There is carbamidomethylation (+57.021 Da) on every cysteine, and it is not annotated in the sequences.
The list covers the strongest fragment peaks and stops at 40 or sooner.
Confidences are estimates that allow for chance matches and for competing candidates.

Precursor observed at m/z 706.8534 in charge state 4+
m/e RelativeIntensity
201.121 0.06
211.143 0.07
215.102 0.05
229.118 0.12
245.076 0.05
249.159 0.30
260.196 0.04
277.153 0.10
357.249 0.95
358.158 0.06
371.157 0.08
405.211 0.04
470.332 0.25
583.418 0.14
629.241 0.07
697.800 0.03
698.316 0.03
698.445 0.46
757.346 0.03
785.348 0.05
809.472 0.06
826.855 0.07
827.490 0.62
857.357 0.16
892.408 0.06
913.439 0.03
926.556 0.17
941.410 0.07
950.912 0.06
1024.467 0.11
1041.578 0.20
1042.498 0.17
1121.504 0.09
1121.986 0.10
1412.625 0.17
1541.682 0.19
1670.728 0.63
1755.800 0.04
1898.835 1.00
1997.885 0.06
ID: YIQENHKEPGTDEELDVEDLLPIK (prob. 0.99)
Modified residues: none
Formula: C124H194N30O45
Calculated monoisotopic mass: 2823.3814 Da
Precursor error: +1.1 ppm
Share of listed intensity explained: 94%
Bonds covered: 16 of 23
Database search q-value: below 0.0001
From protein: Pre-mRNA-processing factor 19 (SMACR_02058, A0A8S8ZQC8)
Taxon: Sordaria macrospora
Observed mass: 2823.384 Da
Identified fragments: 201.121 = int(LD-CO); 211.143 = int(LP); 215.102 = int(DV); 229.118 = int(LD); 245.076 = int(DE); 249.159 = a2; 260.196 = y2; 277.153 = b2; 357.249 = y3; 358.158 = int(ELD); 371.157 = int(PGTD); 405.211 = b3; 470.332 = y4; 583.418 = y5; 629.241 = int(PGTDEE); 698.316 = b12-NH3²⁺; 698.445 = y6; 785.348 = b6; 809.472 = y7-H2O; 826.855 = b14-H2O²⁺; 827.490 = y7; 892.408 = b15²⁺; 913.439 = b7; 926.556 = y8; 941.410 = b16-NH3²⁺; 1024.467 = b8-H2O; 1041.578 = y9; 1042.498 = b8; 1121.504 = b19²⁺; 1412.625 = b12; 1541.682 = b13; 1670.728 = b14; 1898.835 = b16; 1997.885 = b17

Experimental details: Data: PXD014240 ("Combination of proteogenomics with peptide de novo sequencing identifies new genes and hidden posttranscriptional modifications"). Taxon: Sordaria macrospora. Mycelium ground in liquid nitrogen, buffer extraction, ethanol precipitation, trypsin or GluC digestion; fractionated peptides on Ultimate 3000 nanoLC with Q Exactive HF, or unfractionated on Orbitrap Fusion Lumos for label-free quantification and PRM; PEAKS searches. Experimental condition: strain: R19027 (wild type); genotype: wild type; genome: PRJNA391581; material: mycelium; time: 7 days; medium: BMM liquid medium; method: trypsin digestion, pH 8. Protein digestion was performed with trypsin.